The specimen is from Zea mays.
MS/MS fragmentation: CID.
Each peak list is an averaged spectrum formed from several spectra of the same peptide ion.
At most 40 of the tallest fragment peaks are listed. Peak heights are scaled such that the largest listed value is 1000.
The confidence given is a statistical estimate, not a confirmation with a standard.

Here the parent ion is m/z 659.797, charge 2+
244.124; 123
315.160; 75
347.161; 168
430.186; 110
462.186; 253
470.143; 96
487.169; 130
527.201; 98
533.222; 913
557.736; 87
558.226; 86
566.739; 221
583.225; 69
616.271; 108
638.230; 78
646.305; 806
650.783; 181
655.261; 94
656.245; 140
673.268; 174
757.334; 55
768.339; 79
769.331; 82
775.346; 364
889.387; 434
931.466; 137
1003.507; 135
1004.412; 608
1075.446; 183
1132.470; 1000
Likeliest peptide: SVGADNEIADGDR - 0.99
Formula: C51H83N17O24
Identified fragments:
244.124; 123 "b3+"
315.160; 75 "b4+"
347.161; 168 "y3+"
430.186; 110 "b5+"
462.186; 253 "y4+"
470.143; 96 "?"
487.169; 130 "?"
527.201; 98 "b6-NH3+"
533.222; 913 "y5+"
557.736; 87 "y11-H2O++"
558.226; 86 "y11-NH3++"
566.739; 221 "y11++"
583.225; 69 "?"
616.271; 108 "y12++"
638.230; 78 "?"
646.305; 806 "y6+"
650.783; 181 "precursor-H2O++"
655.261; 94 "b7-H2O+"
656.245; 140 "b7-NH3+"
673.268; 174 "b7+"
757.334; 55 "y7-H2O+"
768.339; 79 "b8-H2O+"
769.331; 82 "b8-NH3+"
775.346; 364 "y7+"
889.387; 434 "y8+"
931.466; 137 "?"
1003.507; 135 "?"
1004.412; 608 "y9+"
1075.446; 183 "y10+"
1132.470; 1000 "y11+"